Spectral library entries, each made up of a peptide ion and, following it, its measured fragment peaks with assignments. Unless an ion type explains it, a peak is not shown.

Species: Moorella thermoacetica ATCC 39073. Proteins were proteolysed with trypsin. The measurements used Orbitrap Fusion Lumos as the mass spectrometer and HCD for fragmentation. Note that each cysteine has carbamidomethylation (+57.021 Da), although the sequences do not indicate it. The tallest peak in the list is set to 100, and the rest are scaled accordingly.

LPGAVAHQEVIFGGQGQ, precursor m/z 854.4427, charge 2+
-----
110.071 | 16 (Imm-H)
120.081 | 25 (Imm-F)
130.050 | 16 (y1-NH3)
147.077 | 36 (y1)
186.087 | 14 (y2-H2O)
187.071 | 23 (y2-NH3)
204.099 | 45 (y2)
205.098 | 16 (internal-FG)
226.118 | 15 (internal-PGA)
243.109 | 20 (internal-GGQ)
258.109 | 16 (internal-QE)
300.131 | 15 (internal-GGQG)
314.147 | 17 (y3-H2O)
315.133 | 16 (y3-NH3)
325.191 | 11 (internal-PGAV)
372.153 | 12 (y4-NH3)
390.179 | 23 (internal-FGGQ)
429.177 | 18 (y5-NH3)
446.204 | 18 (y5)
452.239 | 15 (b9 2+)
501.774 | 32 (b10 2+)
593.267 | 24 (y6)
646.365 | 17 (b7)
774.424 | 24 (b8)
845.427 | 18 (precursor-H2O 2+)
903.473 | 39 (b9)
974.544 | 18 (a10)
1002.539 | 100 (b10)
1115.615 | 60 (b11)
1262.665 | 19 (b12)
1376.729 | 14 (b14)
-----
Match confidence: very high